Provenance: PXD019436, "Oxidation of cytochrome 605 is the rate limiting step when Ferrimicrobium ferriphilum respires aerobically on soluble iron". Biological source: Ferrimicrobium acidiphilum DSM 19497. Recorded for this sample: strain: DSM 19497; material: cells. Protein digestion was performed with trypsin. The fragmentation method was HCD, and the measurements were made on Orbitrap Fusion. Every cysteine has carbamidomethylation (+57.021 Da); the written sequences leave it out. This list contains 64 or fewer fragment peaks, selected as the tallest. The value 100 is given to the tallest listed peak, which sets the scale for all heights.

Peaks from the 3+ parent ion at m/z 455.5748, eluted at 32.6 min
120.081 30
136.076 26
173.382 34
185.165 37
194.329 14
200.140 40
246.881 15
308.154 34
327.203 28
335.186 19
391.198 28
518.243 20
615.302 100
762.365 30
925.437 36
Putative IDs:
1. IVNLYFPGAHPH (0.90)
PTMs: none
Elemental formula: C66H93N17O15
Calculated mass: 1363.7037 Da
Backbone bonds with an ion: 5 of 11
Precursor neutral mass: 1363.703 Da
Fragment annotation: F immonium (120.081); Y immonium (136.076); a2 (185.165); y6^2 (308.154); b3 (327.203); NLY internal (391.198); y5 (518.243); y6 (615.302); y7 (762.365); y8 (925.437)